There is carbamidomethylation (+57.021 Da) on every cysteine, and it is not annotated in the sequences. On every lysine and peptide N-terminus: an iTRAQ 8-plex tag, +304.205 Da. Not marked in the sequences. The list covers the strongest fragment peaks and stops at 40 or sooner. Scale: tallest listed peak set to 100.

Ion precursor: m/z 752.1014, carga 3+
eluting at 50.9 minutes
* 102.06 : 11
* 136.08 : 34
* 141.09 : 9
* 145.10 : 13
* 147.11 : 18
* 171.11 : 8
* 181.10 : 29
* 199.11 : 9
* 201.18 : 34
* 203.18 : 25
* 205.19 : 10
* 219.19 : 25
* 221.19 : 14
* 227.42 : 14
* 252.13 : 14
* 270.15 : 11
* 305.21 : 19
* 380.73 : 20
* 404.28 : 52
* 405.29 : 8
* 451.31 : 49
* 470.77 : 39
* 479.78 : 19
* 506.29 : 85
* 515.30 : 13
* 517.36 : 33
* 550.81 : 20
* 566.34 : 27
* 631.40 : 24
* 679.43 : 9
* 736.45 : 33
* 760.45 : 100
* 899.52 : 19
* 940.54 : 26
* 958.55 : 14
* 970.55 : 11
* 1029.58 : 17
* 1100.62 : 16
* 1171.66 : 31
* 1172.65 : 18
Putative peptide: VINEPTAAALAYGLDK
Confidence in the match: firm
Elemental formula: C88[13C]14H168N24[15N]2O30 | Mass error: -0.3 ppm | Cleavages seen: 14 of 15 | Observed mass: 2253.282 Da | Residues the ladder does not order: P5-T6
Interpreted peaks:
y1 451.31
y2 566.34
y3 679.43
y4 736.45
y5 899.52
y6 970.55
b1 404.28
b2 517.36
b3 631.40
b4 760.45
b6 958.55
b7 1029.58
b8 1100.62
b9 1171.66
b6-H2O 940.54
int GL 171.11
int PT-H2O 181.10
int PT 199.11
int PTA-H2O 252.13
int PTA 270.15
imm. E 102.06
imm. Y 136.08
intact tag 305.21

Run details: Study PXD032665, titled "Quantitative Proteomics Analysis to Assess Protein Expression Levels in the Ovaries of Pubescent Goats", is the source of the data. The sample material stems from Capra hircus. Experimental condition: strain: Anhui white goat; material: ovary; itraq mix: prepubertal and pubertal ovaries. Proteolysis: trypsin. Instrument of acquisition: Q Exactive HF.